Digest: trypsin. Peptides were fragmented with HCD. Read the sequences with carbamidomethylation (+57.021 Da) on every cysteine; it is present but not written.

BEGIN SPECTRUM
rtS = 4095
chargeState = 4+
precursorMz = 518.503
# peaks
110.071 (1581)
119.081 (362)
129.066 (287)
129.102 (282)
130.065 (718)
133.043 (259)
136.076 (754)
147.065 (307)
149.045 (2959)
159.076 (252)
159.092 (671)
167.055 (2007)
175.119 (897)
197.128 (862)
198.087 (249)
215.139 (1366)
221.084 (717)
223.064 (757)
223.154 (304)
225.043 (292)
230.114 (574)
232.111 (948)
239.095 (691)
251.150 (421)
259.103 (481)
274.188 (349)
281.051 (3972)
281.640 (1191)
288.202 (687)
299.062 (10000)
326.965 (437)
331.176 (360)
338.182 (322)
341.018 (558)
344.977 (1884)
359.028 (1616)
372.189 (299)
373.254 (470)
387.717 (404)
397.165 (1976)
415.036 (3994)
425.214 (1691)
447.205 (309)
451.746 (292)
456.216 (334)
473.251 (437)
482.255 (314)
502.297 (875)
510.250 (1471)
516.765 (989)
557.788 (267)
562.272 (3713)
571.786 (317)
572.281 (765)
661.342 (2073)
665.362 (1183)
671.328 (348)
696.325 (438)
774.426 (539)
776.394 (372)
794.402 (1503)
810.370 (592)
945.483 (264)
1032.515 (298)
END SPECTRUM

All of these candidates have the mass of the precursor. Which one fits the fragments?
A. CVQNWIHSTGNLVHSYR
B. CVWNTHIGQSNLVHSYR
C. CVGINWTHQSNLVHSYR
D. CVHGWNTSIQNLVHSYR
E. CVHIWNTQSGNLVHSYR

Which one? E, CVHIWNTQSGNLVHSYR.

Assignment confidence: 0.99
Peak labels: {"110.071": "imm(H)", "133.043": "a1", "136.076": "imm(Y)", "159.092": "imm(W)", "175.119": "y1", "232.111": "a2", "259.103": "internal SGN", "281.640": "y4^2", "331.176": "y5^2", "338.182": "y2", "372.189": "internal SGNL", "387.717": "y6^2", "397.165": "b3", "425.214": "y3", "447.205": "b7-18^2", "456.216": "b7^2", "473.251": "y8^2", "482.255": "a4", "510.250": "b4", "516.765": "y9^2", "562.272": "y4", "571.786": "y10-18^2", "572.281": "y10-17^2", "661.342": "y5", "696.325": "b5", "774.426": "y6", "810.370": "b6", "945.483": "y8", "1032.515": "y9"}